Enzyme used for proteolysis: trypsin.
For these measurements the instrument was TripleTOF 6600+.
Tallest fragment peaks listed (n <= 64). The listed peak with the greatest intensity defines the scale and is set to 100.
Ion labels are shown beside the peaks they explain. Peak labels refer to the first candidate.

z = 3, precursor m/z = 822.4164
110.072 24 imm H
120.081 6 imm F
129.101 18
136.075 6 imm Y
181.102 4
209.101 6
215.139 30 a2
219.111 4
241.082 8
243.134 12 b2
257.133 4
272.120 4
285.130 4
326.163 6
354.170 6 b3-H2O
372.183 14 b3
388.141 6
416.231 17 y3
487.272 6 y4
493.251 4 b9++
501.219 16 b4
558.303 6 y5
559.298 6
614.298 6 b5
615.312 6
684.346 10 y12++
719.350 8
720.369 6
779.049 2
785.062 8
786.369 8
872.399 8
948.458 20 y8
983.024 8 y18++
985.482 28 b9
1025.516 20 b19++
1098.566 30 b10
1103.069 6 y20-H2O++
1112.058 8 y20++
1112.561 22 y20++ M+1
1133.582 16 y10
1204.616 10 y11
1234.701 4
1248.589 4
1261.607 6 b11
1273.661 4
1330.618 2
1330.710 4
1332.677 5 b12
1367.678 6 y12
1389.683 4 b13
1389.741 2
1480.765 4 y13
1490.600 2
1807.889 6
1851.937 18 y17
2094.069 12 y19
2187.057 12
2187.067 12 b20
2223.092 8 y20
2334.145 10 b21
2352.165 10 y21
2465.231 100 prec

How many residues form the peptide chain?
22 residues.

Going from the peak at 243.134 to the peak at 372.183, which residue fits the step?
Gap 129.049: glutamate (E), residue mass 129.043.

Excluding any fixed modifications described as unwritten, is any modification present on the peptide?
The answer is no.

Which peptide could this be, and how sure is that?
IEEELGDKAIYAGKDFQAAHFL
Certainty: secure, 99%

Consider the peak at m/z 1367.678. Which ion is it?
The ion y12 gives the peak at m/z 1367.678; it corresponds to the last 12 residues (YAGKDFQAAHFL), charge 1+.

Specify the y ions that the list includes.
y3, y4, y5, y8, y10, y11, y12, y13, y17, y18, y19, y20 and y21.

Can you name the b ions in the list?
b2, b3, b4, b5, b9, b10, b11, b12, b13, b19, b20 and b21.

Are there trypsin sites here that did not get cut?
The missed-cleavage count is 2, with no cut after K8 and K14.